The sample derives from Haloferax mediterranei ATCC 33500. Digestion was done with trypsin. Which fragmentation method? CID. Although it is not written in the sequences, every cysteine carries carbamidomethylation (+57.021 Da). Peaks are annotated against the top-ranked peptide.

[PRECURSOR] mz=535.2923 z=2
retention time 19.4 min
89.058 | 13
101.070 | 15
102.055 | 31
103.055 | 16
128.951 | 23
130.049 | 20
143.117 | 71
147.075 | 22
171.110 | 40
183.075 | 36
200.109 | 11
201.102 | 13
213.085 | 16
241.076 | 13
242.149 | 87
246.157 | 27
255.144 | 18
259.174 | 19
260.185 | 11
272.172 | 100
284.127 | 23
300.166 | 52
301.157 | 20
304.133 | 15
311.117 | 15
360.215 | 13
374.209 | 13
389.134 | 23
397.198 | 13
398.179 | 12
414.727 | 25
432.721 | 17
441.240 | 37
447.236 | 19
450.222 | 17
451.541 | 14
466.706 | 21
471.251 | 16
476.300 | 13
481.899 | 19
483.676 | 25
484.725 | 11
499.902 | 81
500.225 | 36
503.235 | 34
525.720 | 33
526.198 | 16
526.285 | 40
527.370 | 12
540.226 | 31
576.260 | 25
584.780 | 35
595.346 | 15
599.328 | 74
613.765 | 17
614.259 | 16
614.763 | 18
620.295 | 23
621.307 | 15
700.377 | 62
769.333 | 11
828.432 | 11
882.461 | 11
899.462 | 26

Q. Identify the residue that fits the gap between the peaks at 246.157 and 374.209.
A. The difference is 128.052, which corresponds to glutamine (Q), residue mass 128.059.

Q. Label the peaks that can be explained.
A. Imm-Q = 101.070 | a2 = 143.117 | b2 = 171.110 | b3 = 242.149 | y2 = 246.157 | y5++ = 300.166 | y3 = 374.209 | y7++ = 414.727 | y8-H2O++ = 441.240 | b5 = 471.251 | precursor-H2O++ = 526.285 | y5 = 599.328 | y6 = 700.377 | y7 = 828.432 | y8 = 899.462

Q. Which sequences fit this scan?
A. GLAQTPQQAR
How sure: 0.99